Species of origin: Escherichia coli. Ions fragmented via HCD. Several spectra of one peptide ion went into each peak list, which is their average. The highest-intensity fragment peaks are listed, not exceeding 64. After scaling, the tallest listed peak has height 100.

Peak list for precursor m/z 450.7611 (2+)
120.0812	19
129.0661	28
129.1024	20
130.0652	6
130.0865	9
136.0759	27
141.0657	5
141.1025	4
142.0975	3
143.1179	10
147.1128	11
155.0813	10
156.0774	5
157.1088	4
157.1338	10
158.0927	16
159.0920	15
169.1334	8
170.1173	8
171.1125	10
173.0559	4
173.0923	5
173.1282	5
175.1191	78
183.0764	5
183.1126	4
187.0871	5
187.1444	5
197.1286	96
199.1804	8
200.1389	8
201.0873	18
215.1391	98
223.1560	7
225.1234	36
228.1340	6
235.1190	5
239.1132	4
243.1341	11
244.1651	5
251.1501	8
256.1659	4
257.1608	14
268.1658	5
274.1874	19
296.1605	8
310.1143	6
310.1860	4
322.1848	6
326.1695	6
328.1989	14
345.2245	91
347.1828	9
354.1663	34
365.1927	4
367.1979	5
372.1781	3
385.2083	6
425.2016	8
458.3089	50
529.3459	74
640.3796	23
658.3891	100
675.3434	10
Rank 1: EIEAIAVR
Confidence: 99%
Other candidates: -
Modifications: none; Residues whose order the peaks leave open: E1-I2
Fragment assignments:
658.39	y6
215.14	a2
345.22	y3
175.12	y1
529.35	y5
458.31	y4
225.12	b2-H2O
354.17	b3-H2O
640.38	y6-H2O
274.19	y2
201.09	internal EA
158.09	y1-NH3
328.20	y3-NH3
257.16	y2-NH3
243.13	b2
171.11	internal AV
143.12	internal AV-CO
425.20	b4-H2O
385.21	internal EAIA
173.09	internal EA-CO
183.08	internal EA-H2O
256.17	internal AIA
157.11	y1-H2O
372.18	b3